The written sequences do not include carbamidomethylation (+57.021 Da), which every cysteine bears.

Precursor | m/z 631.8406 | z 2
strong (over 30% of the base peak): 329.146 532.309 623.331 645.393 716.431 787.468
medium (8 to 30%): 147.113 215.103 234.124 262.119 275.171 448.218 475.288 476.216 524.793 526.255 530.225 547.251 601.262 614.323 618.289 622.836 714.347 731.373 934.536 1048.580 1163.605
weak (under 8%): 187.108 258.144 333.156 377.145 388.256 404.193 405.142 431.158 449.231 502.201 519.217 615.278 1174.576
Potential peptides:
1. VDNFAALGSIQK, almost certain
Mods: none | Molecular formula: C56H91N15O18 | Monoisotopic mass: 1261.6667 Da | Precursor mass error: -0.0 ppm | Intensity explained: 92% | Backbone bonds with an ion: 11 of 11 | Observed mass: 1261.667 Da
Fragment ions: y1 (147.11); y2 (275.17); y3 (388.26); y4 (475.29); y5 (532.31); y6 (645.39); y7 (716.43); y8 (787.47); y9 (934.54); y10 (1048.58); y10 2+ (524.79); y11 (1163.61); b2 (215.10); b3 (329.15); b4 (476.22); b5 (547.25); b6 (618.29); b7 (731.37); y2-NH3 (258.14); b5-NH3 (530.23); b6-NH3 (601.26); b7-NH3 (714.35); a2 (187.11); a4 (448.22); precursor-H2O 2+ (622.84); precursor-NH3 2+ (623.33); NF-CO internal (234.12); NF internal (262.12); NFA internal (333.16); DNF internal (377.15); NFAA internal (404.19)

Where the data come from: The sample: run type: standard. Acquired with HCD fragmentation. Source: synthetic peptides.